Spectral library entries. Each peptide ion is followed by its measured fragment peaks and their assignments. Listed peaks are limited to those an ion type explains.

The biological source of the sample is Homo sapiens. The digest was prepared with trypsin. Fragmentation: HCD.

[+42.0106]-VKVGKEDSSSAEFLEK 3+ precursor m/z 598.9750
120.081 22 Imm-F
129.103 84 y1-H2O
130.087 23 y1-NH3
147.113 26 y1
183.077 7 AE-H2O internal
186.124 32 GK internal
201.088 7 AE internal
242.187 21 a2
253.155 20 b2-NH3
258.145 34 y2-H2O
270.182 100 b2
276.156 27 y2
348.155 7 AEF internal
369.250 17 b3
389.240 22 y3
414.234 13 VGKE internal
536.312 32 y4
665.356 20 y5
736.390 20 y6
823.419 22 y7
910.456 9 y8
997.484 14 y9
1112.517 14 y10
1241.562 12 y11
Confidence: near certain, 99%

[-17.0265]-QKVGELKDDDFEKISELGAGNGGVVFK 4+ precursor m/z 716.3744
101.071 10 Imm-Q
120.081 16 Imm-F
129.066 18 GA internal
129.102 32 y1-H2O
147.113 28 y1
171.113 9 LG internal
172.072 8 GN internal
201.124 7 IS internal
240.135 16 b2
294.182 32 y2
321.191 7 b3-H2O
339.204 14 b3
393.251 18 y3
492.319 9 y4
525.267 6 b5
549.339 17 y5
606.361 65 y6
720.405 44 y7
760.394 10 y8-NH3
777.428 100 y8
848.465 23 y9
888.454 7 y10-NH3
905.487 42 y10
1018.570 7 y11
Confidence: near certain, 99%